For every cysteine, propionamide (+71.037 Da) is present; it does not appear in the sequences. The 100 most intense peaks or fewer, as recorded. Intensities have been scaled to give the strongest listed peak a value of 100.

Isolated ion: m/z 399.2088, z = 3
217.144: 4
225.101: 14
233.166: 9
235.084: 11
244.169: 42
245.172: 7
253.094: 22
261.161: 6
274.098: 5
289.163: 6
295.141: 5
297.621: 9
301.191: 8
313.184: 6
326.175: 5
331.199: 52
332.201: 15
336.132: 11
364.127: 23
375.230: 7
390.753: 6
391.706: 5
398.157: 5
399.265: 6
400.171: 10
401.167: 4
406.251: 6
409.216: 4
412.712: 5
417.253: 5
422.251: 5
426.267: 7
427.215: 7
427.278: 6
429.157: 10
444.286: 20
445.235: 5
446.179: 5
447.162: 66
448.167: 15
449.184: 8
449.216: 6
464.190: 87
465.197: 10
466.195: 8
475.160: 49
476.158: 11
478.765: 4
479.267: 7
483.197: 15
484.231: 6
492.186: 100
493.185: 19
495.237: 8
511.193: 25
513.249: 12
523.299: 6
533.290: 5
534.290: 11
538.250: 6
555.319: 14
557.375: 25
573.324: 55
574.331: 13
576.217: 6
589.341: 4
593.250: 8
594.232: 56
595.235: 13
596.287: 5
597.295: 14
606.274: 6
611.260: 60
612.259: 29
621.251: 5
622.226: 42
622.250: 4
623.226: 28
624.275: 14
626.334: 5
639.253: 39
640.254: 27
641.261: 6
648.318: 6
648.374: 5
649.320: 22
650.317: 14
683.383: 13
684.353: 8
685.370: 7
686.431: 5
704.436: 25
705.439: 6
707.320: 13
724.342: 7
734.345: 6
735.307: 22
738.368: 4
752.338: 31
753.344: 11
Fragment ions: y2 (244.169); y3 (331.199); y4 (444.286); y5 (557.375); y6 (704.436); y8^2+ (478.765); b4 (492.186); b5 (639.253); b6 (752.338); y3-H2O (313.184); y4-H2O (426.267); y6-H2O (686.431); y9-NH3^2+ (534.290); b4-NH3 (475.160); b5-H2O (621.251); b5-NH3 (622.226); b6-NH3 (735.307); a4 (464.190); a5 (611.260); a6 (724.342); int(DHFL) (513.249); y2 isotope (245.172); y3 isotope (332.201); a4 isotope (465.197); b4 isotope (493.185); a5 isotope (612.259); b5-NH3 isotope (623.226); b5 isotope (640.254); b5 2nd isotope (641.261); y6 isotope (705.439); b6 isotope (753.344)
What it could be:
- [Glu->pyro-Glu]-EQDHFLISPK (prob. 0.70)
- other (prob. 0.30)
Measured neutral mass: 1194.605 Da

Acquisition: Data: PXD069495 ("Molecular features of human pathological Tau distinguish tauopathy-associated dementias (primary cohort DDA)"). The sample derives from Homo sapiens. The sample: material: cerebral cortex; clinical group: chronic traumatic encephalopathy; extract: sarkosyl-insoluble fraction. The peptides come from proteins digested with trypsin. Instrument for these spectra: timsTOF Pro.